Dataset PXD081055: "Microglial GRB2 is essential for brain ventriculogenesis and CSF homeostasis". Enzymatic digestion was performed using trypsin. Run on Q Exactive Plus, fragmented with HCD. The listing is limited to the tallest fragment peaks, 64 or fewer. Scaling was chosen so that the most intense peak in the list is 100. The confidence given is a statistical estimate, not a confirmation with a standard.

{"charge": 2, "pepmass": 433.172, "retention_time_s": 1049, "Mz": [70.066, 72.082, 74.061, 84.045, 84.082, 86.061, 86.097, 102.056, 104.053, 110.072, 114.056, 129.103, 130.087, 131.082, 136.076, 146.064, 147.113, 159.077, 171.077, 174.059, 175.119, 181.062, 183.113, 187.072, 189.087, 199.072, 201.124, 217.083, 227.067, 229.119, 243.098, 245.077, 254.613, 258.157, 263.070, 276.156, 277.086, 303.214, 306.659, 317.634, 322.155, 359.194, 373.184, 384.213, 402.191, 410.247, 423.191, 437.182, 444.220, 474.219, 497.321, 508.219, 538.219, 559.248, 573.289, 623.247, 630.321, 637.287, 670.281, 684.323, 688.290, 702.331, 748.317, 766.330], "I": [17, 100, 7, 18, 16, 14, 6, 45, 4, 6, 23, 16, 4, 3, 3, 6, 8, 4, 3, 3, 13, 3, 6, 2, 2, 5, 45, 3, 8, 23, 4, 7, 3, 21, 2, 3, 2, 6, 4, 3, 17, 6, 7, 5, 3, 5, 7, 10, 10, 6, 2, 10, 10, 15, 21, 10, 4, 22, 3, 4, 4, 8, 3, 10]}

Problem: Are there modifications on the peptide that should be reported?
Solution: Yes. The peptide carries the following: acetylation on the N-terminus and oxidation on M6.

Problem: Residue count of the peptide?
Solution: It contains 7 residues.

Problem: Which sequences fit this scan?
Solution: (ac)-AEDADM(ox)R
Estimated probability: 0.99

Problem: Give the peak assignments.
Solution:
  102.056 imm. E
  114.056 b1+
  258.157 y2-CH4SO+
  84.045 imm. E-H2O
  322.155 y2+
  559.248 y5-CH4SO+
  86.061 a1+
  175.119 y1+
  623.247 y5+
  508.219 y4+
  444.220 y4-CH4SO+
  437.182 y3+
  373.184 y3-CH4SO+
  243.098 b2+
  104.053 imm. M
  688.290 y6-CH4SO+
  254.613 y4++
Probably co-isolated: VEVDM(ox)EK [z=2] - y1+ 147.113, b2+ 229.119, y2+ 276.156, y3+ 423.191, y4+ 538.219, y5+ 637.287, y6+ 766.330